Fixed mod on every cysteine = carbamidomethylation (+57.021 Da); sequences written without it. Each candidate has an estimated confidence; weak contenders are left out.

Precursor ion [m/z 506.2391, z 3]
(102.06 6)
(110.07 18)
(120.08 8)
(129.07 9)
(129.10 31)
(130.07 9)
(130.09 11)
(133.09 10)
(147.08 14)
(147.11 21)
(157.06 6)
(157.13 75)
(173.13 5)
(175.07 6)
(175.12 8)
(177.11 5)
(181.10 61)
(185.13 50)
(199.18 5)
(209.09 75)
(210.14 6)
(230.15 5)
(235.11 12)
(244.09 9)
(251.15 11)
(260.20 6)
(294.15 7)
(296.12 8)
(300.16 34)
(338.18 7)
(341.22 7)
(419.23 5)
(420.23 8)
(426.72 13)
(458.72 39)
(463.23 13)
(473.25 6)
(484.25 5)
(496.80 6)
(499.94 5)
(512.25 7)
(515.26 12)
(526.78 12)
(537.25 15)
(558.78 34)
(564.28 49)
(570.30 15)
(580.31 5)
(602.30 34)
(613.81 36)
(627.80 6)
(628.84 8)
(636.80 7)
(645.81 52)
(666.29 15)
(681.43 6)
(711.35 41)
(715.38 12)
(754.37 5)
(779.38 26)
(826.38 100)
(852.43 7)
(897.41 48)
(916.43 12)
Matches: {"EPSSSLHLEGWM[Oxidation]K": "99%"}
PTMs: oxidation on M12
Monoisotopic mass: 1515.7028 Da
Mass error: -4.8 ppm
Measured neutral mass: 1515.695 Da
Order not fixed by the main ion series: G10-W11
Identified fragments:
a1 102.06
Imm-H 110.07
y1-H2O 129.10
y1-NH3 130.09
y1 147.11
b2-H2O 209.09
y2-CH4SO 230.15
y2 294.15
b3-H2O 296.12
int(SLH) 338.18
y7-CH4SO²⁺ 426.72
y7²⁺ 458.72
y12³⁺ 463.23
y4-CH4SO 473.25
y8²⁺ 515.26
y9-CH4SO²⁺ 526.78
y4 537.25
y9²⁺ 558.78
y10-CH4SO²⁺ 570.30
y10²⁺ 602.30
y11-CH4SO²⁺ 613.81
y11-H2O²⁺ 636.80
y11²⁺ 645.81
y5 666.29
y6-CH4SO 715.38
y6 779.38
y7-CH4SO 852.43
y7 916.43
Apparently also in the isolation window: LADFGSCLK (2+), giving b2 185.13, y2 260.20, b3 300.16, y3 420.23, y5 564.28, y6 711.35, y7 826.38, y8 897.41

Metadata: The sample was sourced from Homo sapiens. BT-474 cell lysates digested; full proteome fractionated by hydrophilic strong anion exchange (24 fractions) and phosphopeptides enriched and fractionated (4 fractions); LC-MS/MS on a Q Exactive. Protein cleavage by trypsin. Precursors were fragmented using HCD.